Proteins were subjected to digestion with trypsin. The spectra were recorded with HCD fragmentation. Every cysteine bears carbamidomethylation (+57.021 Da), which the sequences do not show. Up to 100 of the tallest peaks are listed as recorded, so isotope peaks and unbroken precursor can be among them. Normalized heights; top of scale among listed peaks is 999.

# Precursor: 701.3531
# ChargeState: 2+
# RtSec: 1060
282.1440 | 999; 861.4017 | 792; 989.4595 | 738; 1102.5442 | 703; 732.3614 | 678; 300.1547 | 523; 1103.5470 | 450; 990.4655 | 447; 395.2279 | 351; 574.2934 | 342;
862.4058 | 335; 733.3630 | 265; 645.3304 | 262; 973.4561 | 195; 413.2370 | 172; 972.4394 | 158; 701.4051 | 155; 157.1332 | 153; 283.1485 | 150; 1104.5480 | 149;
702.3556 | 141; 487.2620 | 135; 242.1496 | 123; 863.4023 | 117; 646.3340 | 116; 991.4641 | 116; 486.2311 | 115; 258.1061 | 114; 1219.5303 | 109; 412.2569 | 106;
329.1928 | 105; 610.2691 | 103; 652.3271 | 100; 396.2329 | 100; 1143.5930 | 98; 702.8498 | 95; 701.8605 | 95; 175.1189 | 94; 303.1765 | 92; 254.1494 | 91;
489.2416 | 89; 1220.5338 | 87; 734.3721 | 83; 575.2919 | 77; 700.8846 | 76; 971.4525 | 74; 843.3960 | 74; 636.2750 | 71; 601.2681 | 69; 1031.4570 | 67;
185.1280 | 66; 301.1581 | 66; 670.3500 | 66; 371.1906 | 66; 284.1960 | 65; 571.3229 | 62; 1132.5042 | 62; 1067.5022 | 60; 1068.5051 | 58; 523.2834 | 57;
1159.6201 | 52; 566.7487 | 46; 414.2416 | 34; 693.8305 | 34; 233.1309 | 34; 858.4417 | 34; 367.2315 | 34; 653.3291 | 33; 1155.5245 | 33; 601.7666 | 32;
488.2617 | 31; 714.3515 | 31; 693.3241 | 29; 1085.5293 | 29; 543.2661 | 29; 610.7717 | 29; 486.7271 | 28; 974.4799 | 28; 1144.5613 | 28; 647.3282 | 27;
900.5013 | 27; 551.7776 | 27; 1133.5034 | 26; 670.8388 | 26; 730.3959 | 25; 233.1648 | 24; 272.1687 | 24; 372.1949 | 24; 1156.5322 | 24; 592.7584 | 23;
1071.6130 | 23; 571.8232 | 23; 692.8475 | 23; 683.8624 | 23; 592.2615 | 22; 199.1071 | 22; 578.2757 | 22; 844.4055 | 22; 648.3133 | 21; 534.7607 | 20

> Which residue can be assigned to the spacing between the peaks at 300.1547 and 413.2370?
For a gap of 113.0823, the match is leucine or isoleucine (L/I), with residue mass 113.0841.

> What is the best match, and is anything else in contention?
(+42.01)-EKLQESASGTGPR
Probability: 98%

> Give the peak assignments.
175.1189: y1; 272.1687: y2; 329.1928: y3; 487.2620: y5; 574.2934: y6; 645.3304: y7; 732.3614: y8; 861.4017: y9; 989.4595: y10; 1102.5442: y11; 551.7776: y11++; 300.1547: b2; 413.2370: b3; 714.3515: y8-H2O; 843.3960: y9-H2O; 971.4525: y10-H2O; 972.4394: y10-NH3; 486.2311: y10-H2O++; 1085.5293: y11-NH3; 543.2661: y11-NH3++; 282.1440: b2-H2O; 395.2279: b3-H2O; 523.2834: b4-H2O; 652.3271: b5-H2O; 242.1496: int LQ; 258.1061: int QE; 371.1906: int LQE; 283.1485: b2-H2O isotope; 301.1581: b2 isotope; 372.1949: int LQE isotope; 396.2329: b3-H2O isotope; 414.2416: b3 isotope; 488.2617: y5 isotope; 575.2919: y6 isotope; 646.3340: y7 isotope; 653.3291: b5-H2O isotope; 733.3630: y8 isotope; 734.3721: y8 2nd isotope; 844.4055: y9-H2O isotope; 862.4058: y9 isotope; 863.4023: y9 2nd isotope; 990.4655: y10 isotope; 991.4641: y10 2nd isotope; 1103.5470: y11 isotope; 1104.5480: y11 2nd isotope

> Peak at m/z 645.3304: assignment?
The peak at m/z 645.3304 is y7: the last 7 residues (ASGTGPR), charge 1+.

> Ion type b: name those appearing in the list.
b2 and b3.

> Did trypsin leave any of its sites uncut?
The number of missed sites is 1: after K2.

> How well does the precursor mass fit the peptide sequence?
Taking 701.3521 as the calculated m/z, the error equals +1.5 ppm.